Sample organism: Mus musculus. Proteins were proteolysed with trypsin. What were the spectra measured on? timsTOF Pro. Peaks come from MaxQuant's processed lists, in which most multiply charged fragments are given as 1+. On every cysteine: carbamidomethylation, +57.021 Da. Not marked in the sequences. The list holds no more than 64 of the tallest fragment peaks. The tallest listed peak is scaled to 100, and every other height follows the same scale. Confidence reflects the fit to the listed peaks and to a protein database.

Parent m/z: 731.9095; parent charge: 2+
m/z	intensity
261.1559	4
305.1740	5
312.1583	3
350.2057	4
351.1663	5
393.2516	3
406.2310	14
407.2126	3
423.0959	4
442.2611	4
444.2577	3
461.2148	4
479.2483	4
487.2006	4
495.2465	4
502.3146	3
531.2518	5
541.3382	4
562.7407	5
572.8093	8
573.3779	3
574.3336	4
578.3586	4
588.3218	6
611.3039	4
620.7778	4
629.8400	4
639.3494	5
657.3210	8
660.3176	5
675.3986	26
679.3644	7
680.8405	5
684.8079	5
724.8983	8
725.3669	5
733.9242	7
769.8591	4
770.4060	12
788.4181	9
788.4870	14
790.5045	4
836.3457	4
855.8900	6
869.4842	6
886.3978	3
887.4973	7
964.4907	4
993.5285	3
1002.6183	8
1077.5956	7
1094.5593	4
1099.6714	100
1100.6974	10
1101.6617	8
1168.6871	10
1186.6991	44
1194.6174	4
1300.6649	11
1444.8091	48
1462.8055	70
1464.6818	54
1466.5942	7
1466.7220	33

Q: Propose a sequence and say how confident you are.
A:
- EFSPK(hib)LVGLTGTK | fairly confident, 90%

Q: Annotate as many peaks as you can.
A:
406.23 → y4
541.34 → y10-H2O^2
657.32 → b5-H2O
675.40 → y7
770.41 → b6-H2O
788.42 → b6
788.49 → y8
869.48 → b7-H2O
887.50 → b7
1002.62 → y9
1099.67 → y10
1168.69 → y11-H2O
1186.70 → y11
1462.81 → parent

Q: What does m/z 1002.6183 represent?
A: m/z: 1002.6183 | Ion: y9 | Description: the last 9 residues (KLVGLTGTK), charge 1+